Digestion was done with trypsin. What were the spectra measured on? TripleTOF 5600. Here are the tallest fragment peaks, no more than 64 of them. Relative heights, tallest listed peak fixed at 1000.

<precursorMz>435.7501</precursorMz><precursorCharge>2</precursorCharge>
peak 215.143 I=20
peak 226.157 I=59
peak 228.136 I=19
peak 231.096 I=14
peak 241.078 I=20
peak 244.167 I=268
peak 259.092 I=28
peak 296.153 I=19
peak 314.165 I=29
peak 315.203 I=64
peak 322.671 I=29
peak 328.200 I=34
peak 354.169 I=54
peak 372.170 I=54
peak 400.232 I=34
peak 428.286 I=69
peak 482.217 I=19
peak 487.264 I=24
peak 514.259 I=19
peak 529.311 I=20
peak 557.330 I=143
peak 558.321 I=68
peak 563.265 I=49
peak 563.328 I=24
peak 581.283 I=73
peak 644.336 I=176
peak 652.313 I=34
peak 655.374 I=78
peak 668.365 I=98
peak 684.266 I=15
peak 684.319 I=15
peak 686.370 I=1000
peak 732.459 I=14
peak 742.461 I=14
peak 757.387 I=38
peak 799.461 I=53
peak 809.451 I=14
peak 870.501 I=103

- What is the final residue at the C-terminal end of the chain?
  It is lysine (K).

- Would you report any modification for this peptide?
  Modifications to report: none.

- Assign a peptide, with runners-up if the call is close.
  ALEELAPK
Match confidence: near certain, 99%

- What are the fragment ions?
  y2 at 244.167, y3 at 315.203, y4 at 428.286, y5 at 557.330, y6 at 686.370, y7 at 799.461, y7 2+ at 400.232, y2-H2O at 226.157, y6-H2O at 668.365, int(EE) at 259.092

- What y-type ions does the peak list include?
  y2, y3, y4, y5, y6 and y7.

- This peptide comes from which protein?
  Tubulin polymerization-promoting protein family member 3 (LOC118936601, A0A8K9V7L2), residues 78 to 85.

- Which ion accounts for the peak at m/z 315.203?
  m/z 315.203, ion y3, the last 3 residues (APK), charge 1+.

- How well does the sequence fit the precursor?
  Expected m/z 435.7502; deviation -0.2 ppm.